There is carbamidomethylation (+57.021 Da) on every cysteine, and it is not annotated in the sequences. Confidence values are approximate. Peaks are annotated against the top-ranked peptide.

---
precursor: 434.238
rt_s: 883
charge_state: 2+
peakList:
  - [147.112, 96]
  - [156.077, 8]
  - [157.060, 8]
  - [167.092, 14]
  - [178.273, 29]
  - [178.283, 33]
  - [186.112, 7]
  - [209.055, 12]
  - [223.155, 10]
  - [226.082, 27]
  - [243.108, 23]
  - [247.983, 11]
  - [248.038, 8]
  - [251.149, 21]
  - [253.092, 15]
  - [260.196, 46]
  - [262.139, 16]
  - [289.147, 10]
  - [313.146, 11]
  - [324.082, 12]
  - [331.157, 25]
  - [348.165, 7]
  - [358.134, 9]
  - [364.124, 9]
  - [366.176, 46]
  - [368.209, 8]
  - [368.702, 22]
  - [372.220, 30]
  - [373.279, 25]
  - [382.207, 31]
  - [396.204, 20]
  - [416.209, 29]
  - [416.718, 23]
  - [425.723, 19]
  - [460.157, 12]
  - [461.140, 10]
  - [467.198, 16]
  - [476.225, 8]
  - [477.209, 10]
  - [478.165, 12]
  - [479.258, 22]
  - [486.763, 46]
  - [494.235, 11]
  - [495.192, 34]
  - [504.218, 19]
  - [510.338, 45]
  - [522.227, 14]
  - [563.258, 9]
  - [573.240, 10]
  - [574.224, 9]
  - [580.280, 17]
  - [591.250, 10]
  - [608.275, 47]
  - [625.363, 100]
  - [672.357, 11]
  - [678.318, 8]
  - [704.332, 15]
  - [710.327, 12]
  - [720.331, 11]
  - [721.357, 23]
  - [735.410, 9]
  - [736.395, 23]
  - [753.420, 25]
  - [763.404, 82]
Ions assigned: 147.112 y1 | 223.155 internal-HL-CO | 226.082 b2-NH3 | 243.108 b2 | 251.149 internal-HL | 253.092 internal-DH | 260.196 y2 | 358.134 b3 | 366.176 internal-DHL | 368.209 y6-H2O 2+ | 368.702 y6-NH3 2+ | 373.279 y3 | 425.723 precursor-NH3 2+ | 467.198 a4 | 478.165 b4-NH3 | 479.258 internal-DHLL | 494.235 internal-QDHL | 495.192 b4 | 510.338 y4 | 580.280 a5 | 591.250 b5-NH3 | 608.275 b5 | 625.363 y5 | 704.332 b6-NH3 | 721.357 b6 | 735.410 y6-H2O | 736.395 y6-NH3 | 753.420 y6
Ranking: {"NQDHLLK": 0.50, "NQDHLIK": 0.50}
Neutral mass: 866.461 Da

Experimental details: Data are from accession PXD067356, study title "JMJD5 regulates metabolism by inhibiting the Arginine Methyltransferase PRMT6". The study covers Homo sapiens and Mus musculus. Sample conditions: genotype: JMJD5 wild type. Digestion enzyme: trypsin. Recorded with HCD fragmentation (instrument: Orbitrap Fusion Lumos).